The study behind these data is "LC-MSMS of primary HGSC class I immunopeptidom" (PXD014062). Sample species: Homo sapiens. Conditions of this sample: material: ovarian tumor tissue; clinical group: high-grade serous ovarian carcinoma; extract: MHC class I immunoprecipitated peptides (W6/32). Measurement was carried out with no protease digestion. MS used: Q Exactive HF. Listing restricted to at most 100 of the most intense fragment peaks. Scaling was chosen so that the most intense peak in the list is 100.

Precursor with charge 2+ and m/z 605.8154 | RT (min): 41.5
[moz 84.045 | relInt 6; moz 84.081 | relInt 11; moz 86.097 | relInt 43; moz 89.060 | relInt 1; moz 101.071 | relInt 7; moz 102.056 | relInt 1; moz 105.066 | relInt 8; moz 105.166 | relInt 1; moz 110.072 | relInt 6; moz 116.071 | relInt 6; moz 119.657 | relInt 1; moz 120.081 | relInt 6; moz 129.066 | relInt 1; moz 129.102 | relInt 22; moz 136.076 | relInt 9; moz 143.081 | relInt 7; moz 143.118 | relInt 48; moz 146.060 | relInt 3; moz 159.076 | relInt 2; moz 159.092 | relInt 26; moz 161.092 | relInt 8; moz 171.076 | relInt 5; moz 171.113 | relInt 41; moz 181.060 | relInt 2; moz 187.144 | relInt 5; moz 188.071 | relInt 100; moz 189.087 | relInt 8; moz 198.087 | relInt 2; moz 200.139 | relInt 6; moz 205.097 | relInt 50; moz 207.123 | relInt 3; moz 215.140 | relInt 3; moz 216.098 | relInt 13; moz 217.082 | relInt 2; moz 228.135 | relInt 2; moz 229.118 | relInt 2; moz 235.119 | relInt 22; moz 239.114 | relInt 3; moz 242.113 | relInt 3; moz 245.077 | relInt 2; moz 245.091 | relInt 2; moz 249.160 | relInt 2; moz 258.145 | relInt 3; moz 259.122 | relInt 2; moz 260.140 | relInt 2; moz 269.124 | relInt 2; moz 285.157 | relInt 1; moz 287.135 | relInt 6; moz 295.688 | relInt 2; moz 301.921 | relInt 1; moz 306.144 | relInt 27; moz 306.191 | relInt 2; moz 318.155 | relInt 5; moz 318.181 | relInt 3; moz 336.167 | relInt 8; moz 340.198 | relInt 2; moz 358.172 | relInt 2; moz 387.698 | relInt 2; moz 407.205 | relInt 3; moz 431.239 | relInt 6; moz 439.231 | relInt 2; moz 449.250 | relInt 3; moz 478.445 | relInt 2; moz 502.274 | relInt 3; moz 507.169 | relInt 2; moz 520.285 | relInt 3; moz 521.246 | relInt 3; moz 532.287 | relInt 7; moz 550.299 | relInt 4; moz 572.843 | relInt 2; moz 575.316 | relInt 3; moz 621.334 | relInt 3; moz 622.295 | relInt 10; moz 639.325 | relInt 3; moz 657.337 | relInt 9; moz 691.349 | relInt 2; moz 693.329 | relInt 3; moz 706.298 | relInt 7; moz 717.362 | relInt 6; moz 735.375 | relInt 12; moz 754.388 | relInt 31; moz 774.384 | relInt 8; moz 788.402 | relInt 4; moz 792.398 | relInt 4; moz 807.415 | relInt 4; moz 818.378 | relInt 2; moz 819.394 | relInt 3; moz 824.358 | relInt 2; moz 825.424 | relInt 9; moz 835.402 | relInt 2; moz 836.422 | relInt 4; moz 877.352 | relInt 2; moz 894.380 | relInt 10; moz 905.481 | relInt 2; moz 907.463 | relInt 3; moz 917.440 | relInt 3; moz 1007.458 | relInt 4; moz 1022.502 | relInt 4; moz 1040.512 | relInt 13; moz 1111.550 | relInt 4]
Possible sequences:
  VASQAPHTITW (confidence 99%)
Elemental formula: C55H83N15O16 | Error: +1.7 ppm | Explained intensity: 56% | Protein match: Basement membrane-specific heparan sulfate proteoglycan core protein (HSPG2, P98160) | Protein positions: 2557-2567 | Organism: Homo sapiens | Precursor neutral mass: 1209.616 Da | Residues whose order the peaks leave open: none
What each peak is:
ion	m/z
y1	205.097
y2	306.144
y5	657.337
y6	754.388
y7	825.424
y9	1040.512
y10	1111.550
b2	171.113
b3	258.145
b7	691.349
b8	792.398
b9	905.481
y5-H2O	639.325
y7-H2O	807.415
y9-H2O	1022.502
b5-H2O	439.231
b8-H2O	774.384
b8-H2O++	387.698
a2	143.118
internal-AS	159.076
internal-TI-CO	187.144
internal-SQ-H2O	198.087
internal-PH-CO	207.123
internal-TI	215.140
internal-SQ	216.098
internal-PH	235.119
internal-HT	239.114
internal-ASQ-H2O	269.124
internal-ASQ	287.135
internal-PHT-H2O	318.155
internal-PHT	336.167
internal-ASQA	358.172
internal-APHT	407.205
internal-PHTI	449.250
internal-PHTIT	550.299
imm. Q-NH3	84.045
imm. L/I	86.097
imm. Q	101.071
imm. H	110.072
imm. W	159.092